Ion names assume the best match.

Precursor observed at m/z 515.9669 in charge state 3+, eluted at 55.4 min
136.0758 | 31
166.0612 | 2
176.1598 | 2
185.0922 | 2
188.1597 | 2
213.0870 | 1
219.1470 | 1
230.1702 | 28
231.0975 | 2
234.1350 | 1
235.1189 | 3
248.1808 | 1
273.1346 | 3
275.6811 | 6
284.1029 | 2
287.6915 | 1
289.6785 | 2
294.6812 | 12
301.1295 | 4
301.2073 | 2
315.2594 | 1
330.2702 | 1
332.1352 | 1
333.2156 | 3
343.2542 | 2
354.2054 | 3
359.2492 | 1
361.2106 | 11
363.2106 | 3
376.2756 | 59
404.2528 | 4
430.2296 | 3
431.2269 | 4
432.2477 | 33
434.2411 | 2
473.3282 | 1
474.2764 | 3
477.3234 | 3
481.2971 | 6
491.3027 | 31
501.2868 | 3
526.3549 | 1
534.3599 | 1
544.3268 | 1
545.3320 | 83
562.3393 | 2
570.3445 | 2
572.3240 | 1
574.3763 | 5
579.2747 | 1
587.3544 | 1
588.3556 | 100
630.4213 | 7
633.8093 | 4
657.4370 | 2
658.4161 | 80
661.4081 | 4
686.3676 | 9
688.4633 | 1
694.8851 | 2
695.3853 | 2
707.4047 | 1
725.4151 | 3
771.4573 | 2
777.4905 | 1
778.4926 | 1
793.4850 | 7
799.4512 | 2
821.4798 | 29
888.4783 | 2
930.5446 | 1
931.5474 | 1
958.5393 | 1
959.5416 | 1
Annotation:
y1 376.2756
y2 491.3027
y3 588.3556
y3^2 294.6812
y4 725.4151
y4^2 363.2106
y5 888.4783
y6^2 501.2868
b1 361.2106
b2 432.2477
b3 545.3320
b4 658.4161
b5 821.4798
b6 958.5393
y1-NH3 359.2492
y2-NH3 474.2764
y3-H2O 570.3445
y4-H2O 707.4047
y4-H2O^2 354.2054
a1 333.2156
a2 404.2528
a4 630.4213
a5 793.4850
a6 930.5446
internal-PD-CO 185.0922
internal-PD 213.0870
internal-HP 235.1189
internal-YH-CO 273.1346
internal-YH 301.1295
Imm-Y 136.0758
cleaved tag 230.1702
b6 13C 959.5416
Proposed peptides:
1) (+229.16)-MALIYHPDK(+229.16) [near certain]
Calculated mass: 1544.8791 Da
Precursor error: -0.1 ppm
Backbone bonds with an ion: 8 of 8
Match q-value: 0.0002
Source protein: J domain-containing protein (Dmel\CG32640, Q8I079)
Residues whose order the peaks leave open: none

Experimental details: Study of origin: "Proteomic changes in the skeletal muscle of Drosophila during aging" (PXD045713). The sample under study is from Drosophila melanogaster. Sample conditions: run type: fraction series; strain: w1118; material: thorax (skeletal muscle), male; mixed conditions: age 1 week and 8 weeks; fraction: 11. Digestion protease: trypsin. Instrument = Orbitrap Fusion; fragmentation = HCD.